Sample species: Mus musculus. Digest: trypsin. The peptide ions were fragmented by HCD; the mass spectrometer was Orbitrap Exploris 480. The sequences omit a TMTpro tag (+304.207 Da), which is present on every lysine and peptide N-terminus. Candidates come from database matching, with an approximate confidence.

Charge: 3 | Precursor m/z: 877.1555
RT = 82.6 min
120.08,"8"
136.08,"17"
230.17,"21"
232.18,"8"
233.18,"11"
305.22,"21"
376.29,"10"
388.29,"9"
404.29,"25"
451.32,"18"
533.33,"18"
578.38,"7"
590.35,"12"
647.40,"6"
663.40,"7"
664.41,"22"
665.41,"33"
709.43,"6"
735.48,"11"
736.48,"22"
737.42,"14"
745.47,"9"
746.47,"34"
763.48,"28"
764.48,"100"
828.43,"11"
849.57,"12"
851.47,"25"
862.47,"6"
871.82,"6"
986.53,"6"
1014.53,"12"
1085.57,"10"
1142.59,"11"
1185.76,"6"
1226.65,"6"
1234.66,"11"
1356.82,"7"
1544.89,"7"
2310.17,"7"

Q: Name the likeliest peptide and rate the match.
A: VEGFNYAGMGNSTNKK - confident, 99%

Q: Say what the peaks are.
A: b_1 = 404.29; b_5 = 851.47; intact tag = 305.22; y_1 = 451.32; b_2 = 533.33; imm. Y = 136.08; b_4 = 737.42; b_3 = 590.35; b_6 = 1014.53; b_8 = 1142.59; a_1 = 376.29; b_7 = 1085.57; imm. F = 120.08; y_9 = 1544.89; y_7 = 1356.82; a_4 = 709.43; a_6 = 986.53; y_5 = 1185.76